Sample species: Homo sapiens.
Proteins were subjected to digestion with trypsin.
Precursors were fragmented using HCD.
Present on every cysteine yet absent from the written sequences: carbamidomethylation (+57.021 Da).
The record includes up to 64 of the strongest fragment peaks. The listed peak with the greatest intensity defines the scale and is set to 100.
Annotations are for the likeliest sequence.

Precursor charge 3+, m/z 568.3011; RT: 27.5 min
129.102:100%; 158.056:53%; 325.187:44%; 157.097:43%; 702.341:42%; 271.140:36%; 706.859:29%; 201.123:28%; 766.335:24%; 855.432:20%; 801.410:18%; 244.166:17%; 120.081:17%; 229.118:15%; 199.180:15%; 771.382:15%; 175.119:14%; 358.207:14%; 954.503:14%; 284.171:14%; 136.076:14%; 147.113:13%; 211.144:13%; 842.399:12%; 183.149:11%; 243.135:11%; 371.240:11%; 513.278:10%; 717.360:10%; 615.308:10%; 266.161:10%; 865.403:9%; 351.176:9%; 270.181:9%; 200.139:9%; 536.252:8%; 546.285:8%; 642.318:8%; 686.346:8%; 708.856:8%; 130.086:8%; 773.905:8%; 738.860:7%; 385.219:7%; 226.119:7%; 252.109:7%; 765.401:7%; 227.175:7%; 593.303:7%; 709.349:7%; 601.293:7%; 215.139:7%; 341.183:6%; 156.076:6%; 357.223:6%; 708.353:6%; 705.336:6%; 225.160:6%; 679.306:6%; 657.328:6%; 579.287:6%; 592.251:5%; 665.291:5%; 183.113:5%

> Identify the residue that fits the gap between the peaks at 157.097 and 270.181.
The gap comes to 113.084. The residue that fits is leucine or isoleucine (L/I), residue mass 113.084.

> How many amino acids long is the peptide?
Length: 15 residues.

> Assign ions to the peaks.
y1 at 147.113 | y2 at 284.171 | y3 at 385.219 | y5 at 513.278 | y6 at 642.318 | y8 at 855.432 | y9 at 954.503 | y10^2+ at 546.285 | y13^2+ at 717.360 | y14^2+ at 773.905 | b1 at 157.097 | b2 at 270.181 | y1-NH3 at 130.086 | y2-H2O at 266.161 | y13-H2O^2+ at 708.353 | a1 at 129.102 | internal VNH at 351.176 | y13-H2O^2+ M+1 at 708.856

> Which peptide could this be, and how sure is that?
(+43.01)-ILEVNHVNVEGATHK
Certainty: 0.99
Lower-ranked matches: n/a

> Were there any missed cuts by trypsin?
It has none.

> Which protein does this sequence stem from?
Sorting nexin-27 (SNX27, Q96L92), residues 101 to 115.